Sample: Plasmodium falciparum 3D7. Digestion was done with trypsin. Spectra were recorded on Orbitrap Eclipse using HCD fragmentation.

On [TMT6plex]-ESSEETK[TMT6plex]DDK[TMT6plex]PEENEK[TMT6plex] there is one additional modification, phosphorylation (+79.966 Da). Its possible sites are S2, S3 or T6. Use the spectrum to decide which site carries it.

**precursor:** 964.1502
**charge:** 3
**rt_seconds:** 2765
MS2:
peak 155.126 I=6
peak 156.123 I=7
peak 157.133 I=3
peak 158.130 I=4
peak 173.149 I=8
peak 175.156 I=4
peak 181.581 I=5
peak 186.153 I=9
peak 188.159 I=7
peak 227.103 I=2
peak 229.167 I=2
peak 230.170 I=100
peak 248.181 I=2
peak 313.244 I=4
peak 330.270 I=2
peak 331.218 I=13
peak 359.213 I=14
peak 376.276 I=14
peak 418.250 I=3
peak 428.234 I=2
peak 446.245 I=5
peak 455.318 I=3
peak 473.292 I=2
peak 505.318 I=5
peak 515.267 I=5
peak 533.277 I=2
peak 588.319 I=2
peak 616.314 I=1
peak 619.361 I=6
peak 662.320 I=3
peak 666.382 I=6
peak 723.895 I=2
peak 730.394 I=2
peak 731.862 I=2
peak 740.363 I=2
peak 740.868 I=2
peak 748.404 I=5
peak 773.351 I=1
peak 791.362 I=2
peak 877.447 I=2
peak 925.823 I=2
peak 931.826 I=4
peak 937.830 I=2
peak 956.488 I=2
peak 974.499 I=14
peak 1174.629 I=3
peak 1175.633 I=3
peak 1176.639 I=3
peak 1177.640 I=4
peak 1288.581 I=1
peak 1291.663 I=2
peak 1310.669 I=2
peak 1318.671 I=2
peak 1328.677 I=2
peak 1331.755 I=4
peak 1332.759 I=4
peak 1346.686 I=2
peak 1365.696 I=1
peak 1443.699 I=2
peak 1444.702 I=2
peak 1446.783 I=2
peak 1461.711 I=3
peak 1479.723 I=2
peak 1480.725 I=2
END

It is T6, and not S3, that fits b3 at 533.277, b4 at 662.320 and b5 at 791.362. Checked against b2 at 446.245, b4 at 662.320 and b5 at 791.362: T6 fits, no fit for S2. So it is T6: [TMT6plex]-ESSEET[Phospho]K[TMT6plex]DDK[TMT6plex]PEENEK[TMT6plex].

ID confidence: 0.99
Fragment ions:
mz,ion
376.276,y1
505.318,y2
619.361,y3
748.404,y4
877.447,y5
974.499,y6
1331.755,y7
666.382,y7^2
1446.783,y8
723.895,y8^2
359.213,b1
446.245,b2
533.277,b3
662.320,b4
791.362,b5
730.394,y4-H2O
956.488,y6-H2O
428.234,b2-H2O
515.267,b3-H2O
773.351,b5-H2O
1346.686,b8-H3PO4
1461.711,b9-H3PO4
331.218,a1
418.250,a2
588.319,internal K[TMT6plex]DD
230.170,whole tag
1332.759,y7 iso1